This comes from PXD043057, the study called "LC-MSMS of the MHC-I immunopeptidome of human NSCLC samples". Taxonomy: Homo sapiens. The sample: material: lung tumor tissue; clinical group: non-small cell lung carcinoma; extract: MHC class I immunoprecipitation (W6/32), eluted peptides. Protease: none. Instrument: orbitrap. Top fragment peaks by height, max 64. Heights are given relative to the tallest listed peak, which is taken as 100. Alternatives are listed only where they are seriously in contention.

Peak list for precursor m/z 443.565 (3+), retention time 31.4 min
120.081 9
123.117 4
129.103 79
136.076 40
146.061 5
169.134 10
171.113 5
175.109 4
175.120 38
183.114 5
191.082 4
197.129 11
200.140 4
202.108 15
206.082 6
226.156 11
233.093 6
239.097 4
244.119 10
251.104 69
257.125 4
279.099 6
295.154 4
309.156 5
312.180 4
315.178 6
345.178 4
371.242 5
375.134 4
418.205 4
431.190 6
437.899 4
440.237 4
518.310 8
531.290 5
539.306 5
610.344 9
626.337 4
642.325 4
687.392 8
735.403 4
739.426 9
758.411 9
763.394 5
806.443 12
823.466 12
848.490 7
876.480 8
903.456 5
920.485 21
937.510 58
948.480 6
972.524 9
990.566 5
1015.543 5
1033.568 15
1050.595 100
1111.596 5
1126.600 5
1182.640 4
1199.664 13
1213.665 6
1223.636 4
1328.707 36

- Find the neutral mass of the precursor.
  By the relation M = (m/z − 1.00728) × 3, M is 1327.673 Da.

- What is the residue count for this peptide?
  Peptide length = 11 residues.

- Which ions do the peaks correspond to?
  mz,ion
175.120,y(1) +R
312.180,y(2) +H
440.237,y(3) +Q
539.306,y(4) +V
610.344,y(5) +A
823.466,y(7) +GR
937.510,y(8) +N
1050.595,y(9) +L
1213.665,y(10) +Y
279.099,b(2) +DY
295.154,y(2)-NH3
806.443,y(7)-NH3
920.485,y(8)-NH3
1033.568,y(9)-NH3
251.104,a(2)
171.113,int(AV)
136.076,Y immonium

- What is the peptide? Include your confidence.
  - DYLNGRAVQHR, near certain

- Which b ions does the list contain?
  b2.

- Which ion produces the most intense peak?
  That peak, m/z 1050.595, is y(9): the last 9 residues (LNGRAVQHR), charge 1+.